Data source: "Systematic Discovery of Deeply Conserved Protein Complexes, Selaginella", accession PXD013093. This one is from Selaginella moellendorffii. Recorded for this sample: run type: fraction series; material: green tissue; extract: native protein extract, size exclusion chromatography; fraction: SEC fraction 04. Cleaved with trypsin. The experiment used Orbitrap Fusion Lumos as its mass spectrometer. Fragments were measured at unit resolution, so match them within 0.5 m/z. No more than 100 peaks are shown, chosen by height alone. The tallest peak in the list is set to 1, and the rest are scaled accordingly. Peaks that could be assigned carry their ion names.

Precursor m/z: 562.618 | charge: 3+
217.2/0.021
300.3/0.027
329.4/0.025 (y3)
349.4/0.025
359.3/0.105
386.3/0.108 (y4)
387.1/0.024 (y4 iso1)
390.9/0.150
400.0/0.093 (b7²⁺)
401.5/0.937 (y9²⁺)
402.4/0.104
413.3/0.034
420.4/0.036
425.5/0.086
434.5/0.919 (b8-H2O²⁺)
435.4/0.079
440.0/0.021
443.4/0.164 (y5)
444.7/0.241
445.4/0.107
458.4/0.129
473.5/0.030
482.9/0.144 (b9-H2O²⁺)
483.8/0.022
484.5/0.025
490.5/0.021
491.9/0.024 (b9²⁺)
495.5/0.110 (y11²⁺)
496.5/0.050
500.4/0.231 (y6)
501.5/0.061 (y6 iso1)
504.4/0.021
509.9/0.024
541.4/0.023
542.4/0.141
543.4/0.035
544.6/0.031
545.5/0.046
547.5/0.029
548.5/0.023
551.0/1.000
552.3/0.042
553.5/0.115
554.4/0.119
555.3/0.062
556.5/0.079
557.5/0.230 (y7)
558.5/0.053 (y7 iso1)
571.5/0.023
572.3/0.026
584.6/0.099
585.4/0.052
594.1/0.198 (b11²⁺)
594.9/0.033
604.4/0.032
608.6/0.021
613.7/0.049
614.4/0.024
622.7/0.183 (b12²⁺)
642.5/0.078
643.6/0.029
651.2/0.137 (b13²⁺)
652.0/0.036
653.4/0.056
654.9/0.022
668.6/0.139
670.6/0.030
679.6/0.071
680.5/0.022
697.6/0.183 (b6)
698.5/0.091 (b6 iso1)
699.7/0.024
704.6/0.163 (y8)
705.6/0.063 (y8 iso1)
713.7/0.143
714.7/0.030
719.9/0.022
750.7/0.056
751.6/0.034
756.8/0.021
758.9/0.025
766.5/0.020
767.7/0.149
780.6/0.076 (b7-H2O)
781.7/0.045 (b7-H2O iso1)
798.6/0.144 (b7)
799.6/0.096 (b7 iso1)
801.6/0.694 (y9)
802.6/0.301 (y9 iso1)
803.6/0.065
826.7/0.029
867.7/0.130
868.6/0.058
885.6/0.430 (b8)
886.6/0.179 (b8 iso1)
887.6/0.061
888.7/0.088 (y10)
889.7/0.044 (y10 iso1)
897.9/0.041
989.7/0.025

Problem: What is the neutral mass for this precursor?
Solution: Multiplying (m/z − 1.00728) by 3 gives a neutral mass of 1684.832 Da.

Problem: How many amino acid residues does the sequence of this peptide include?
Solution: A total of 17 residues.

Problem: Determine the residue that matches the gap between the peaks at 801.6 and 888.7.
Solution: With a residue mass of 87.0, serine (S) matches the gap of 87.1.

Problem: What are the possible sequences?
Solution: HIDFALTSPFGGGGPGR
Certainty: secure

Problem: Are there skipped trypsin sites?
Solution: Count: 0.

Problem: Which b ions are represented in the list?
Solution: b6, b7, b8, b9, b11, b12 and b13.

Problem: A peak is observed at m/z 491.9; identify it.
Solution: That's b9²⁺ at m/z 491.9, in other words the first 9 residues (HIDFALTSP), charge 2+.

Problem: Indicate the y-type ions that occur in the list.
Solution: y3, y4, y5, y6, y7, y8, y9, y10 and y11.